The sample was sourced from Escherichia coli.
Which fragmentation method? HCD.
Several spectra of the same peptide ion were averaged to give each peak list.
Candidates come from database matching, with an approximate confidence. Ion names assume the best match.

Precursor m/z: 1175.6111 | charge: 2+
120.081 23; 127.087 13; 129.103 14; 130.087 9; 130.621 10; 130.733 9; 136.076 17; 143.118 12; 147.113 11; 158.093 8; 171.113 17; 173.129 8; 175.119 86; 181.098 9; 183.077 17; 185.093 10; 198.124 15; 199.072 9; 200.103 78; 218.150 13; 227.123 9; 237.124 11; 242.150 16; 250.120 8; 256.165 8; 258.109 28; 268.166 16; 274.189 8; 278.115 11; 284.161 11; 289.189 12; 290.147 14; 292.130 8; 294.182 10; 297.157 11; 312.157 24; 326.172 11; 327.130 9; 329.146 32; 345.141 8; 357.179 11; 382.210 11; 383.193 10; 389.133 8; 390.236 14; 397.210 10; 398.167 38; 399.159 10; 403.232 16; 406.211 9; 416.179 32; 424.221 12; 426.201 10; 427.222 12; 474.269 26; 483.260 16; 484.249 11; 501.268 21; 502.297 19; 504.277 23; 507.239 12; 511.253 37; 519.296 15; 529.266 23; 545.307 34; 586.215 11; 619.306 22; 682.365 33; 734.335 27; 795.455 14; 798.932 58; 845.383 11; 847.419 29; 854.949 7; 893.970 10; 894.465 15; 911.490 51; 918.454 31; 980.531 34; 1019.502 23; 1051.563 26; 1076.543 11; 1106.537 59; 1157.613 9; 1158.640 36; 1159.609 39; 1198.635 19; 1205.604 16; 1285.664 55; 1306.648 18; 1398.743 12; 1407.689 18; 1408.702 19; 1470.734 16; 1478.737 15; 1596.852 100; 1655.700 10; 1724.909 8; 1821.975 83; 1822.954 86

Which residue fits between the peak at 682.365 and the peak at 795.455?
For a gap of 113.090, the match is leucine or isoleucine (L/I), with residue mass 113.084.

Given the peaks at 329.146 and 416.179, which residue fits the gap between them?
Measured gap 87.033 versus residue mass 87.032: a match to serine (S).

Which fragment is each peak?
[(175.119, "y_1 +R"), (290.147, "y_2 +D"), (403.232, "y_3 +L"), (474.269, "y_4 +A"), (545.307, "y_5 +A"), (682.365, "y_6 +H"), (795.455, "y_7 +L"), (980.531, "y_9 +GQ"), (1051.563, "y_10 +A"), (1198.635, "y_11 +F"), (1285.664, "y_12 +S"), (1398.743, "y_13 +I"), (1596.852, "y_15 +PT"), (798.932, "y_15^2+"), (1724.909, "y_16 +Q"), (1821.975, "y_17 +P"), (911.490, "y_17^2+"), (200.103, "b_2 +AQ"), (329.146, "b_3 +E"), (416.179, "b_4 +S"), (529.266, "b_5 +L"), (158.093, "y_1-NH3"), (183.077, "b_2-NH3"), (398.167, "b_4-H2O"), (511.253, "b_5-H2O"), (894.465, "b_17-H2O^2+"), (501.268, "a_5"), (242.150, "int QL"), (256.165, "int AAL"), (258.109, "int QE"), (327.130, "int QES-H2O"), (345.141, "int QES"), (424.221, "int PQPT"), (427.222, "int ESLP"), (120.081, "F immonium"), (1822.954, "y_17 isotope")]

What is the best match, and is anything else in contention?
AQESLPQPTISFAGQLHAALDR 0.99

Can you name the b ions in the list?
b2, b3, b4 and b5.

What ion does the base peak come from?
The peak at m/z 1596.852 is assigned to y_15, which represents the last 15 residues (PTISFAGQLHAALDR), charge 1+.

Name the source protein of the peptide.
Flagellar hook-basal body complex protein FliE (fliE, P0A8T5), residues 23 to 44.

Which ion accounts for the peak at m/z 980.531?
m/z 980.531 is y_9: the last 9 residues (GQLHAALDR), charge 1+.